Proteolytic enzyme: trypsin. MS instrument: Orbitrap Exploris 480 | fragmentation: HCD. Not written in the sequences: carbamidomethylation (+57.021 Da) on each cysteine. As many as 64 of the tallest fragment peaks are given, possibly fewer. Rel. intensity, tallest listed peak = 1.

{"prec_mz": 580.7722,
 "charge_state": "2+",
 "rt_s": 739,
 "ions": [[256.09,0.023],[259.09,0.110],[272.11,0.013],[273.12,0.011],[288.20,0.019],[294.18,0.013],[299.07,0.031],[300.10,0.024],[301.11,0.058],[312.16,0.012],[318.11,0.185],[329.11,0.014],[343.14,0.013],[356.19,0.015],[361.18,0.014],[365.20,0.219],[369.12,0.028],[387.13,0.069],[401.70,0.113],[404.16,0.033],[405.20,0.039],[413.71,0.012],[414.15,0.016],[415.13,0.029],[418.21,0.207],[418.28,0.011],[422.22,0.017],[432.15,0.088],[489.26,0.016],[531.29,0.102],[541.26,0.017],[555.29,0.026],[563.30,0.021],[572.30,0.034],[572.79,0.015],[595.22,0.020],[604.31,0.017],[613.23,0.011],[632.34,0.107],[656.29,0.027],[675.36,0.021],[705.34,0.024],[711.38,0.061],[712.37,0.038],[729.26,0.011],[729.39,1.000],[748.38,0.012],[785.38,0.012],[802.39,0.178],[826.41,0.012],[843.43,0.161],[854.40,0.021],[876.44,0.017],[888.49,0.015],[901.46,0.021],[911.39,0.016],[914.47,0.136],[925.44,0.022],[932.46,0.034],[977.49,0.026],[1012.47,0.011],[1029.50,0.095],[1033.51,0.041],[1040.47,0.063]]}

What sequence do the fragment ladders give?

The 2+ precursor ion, m/z 580.7722, has neutral mass 1159.530 Da.

y series read C-terminus first; origin at water plus a proton (19.018):
y? 361.18: +342.16 = tentatively R + W, order unknown
y? 418.21: +57.03 = G
y? 531.29: +113.08 = L/I
y? 632.34: +101.05 = T
y? 729.39: +97.05 = P
y? 843.43: +114.04 = N
y? 914.47: +71.04 = A
y? 1029.50: +115.03 = D
Between the last y ion and the whole peptide (MH+): 131.04 = M

b series, reading in from the N-terminus, initial value a proton (1.007):
b? 318.11: +317.10 = tentatively M + W, order unknown
b? 432.15: +114.04 = N

Together the steps give MDANPTLG(342.16 Da), with each open stretch written as its mass. L is written for L/I.

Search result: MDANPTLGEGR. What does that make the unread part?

Gap 342.16 -> EGR (342.165)
Total: 1159.529 Da calculated, 1159.530 Da from the precursor.

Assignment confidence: almost certain
Fragment matches: 361.18 is y3; 418.21 is y4; 531.29 is y5; 632.34 is y6; 729.39 is y7; 365.20 is y7++; 843.43 is y8; 422.22 is y8++; 914.47 is y9; 1029.50 is y10; 318.11 is b3; 432.15 is b4; 711.38 is y7-H2O; 712.37 is y7-NH3; 356.19 is y7-H2O++; 826.41 is y8-NH3; 413.71 is y8-NH3++; 1012.47 is y10-NH3; 300.10 is b3-H2O; 414.15 is b4-H2O; 415.13 is b4-NH3; 613.23 is b6-NH3; 911.39 is b9-H2O; 404.16 is a4; 301.11 is internal DAN